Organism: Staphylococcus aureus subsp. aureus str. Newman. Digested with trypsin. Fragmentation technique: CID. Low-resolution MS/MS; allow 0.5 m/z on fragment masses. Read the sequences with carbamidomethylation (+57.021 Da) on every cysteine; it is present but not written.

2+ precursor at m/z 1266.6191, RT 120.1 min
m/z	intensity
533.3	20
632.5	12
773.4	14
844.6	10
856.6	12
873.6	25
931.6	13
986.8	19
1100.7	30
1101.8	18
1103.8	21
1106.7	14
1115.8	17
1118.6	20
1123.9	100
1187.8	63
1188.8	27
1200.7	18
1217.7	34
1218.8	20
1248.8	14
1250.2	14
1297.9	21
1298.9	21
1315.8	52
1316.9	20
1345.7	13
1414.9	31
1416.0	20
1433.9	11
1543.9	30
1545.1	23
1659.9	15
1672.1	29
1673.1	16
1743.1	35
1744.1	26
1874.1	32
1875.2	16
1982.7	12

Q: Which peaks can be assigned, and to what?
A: 533.3 y4, 632.5 y5, 873.6 y7, 986.8 y8, 1100.7 y9, 1187.8 y10, 1315.8 y11, 1414.9 y12, 1543.9 y13, 1672.1 y14, 1743.1 y15, 1874.1 y16, 1123.9 y19++, 1118.6 b10, 1217.7 b11, 1345.7 b12, 1659.9 b15, 856.6 y7-NH3, 1297.9 y11-H2O, 1298.9 y11-NH3, 773.4 b7-NH3, 844.6 b8-NH3, 1200.7 b11-NH3, 1101.8 y9 iso1, 1188.8 y10 iso1, 1218.8 b11 iso1, 1316.9 y11 iso1, 1416.0 y12 iso1, 1545.1 y13 iso1, 1673.1 y14 iso1, 1744.1 y15 iso1, 1875.2 y16 iso1

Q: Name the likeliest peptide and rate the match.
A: GDNPQFMAQEVQSNIQLVNTYK(+8), 99%

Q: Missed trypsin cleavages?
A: Zero missed sites.

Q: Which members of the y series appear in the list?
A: y4, y5, y7, y8, y9, y10, y11, y12, y13, y14, y15, y16 and y19.

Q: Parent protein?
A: Capsular polysaccharide type 5 biosynthesis protein cap5A (cap5A, P95695), residues 57 to 78.

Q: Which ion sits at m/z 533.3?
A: Assignment for m/z 533.3: y4, i.e. the last 4 residues (NTYK), charge 1+.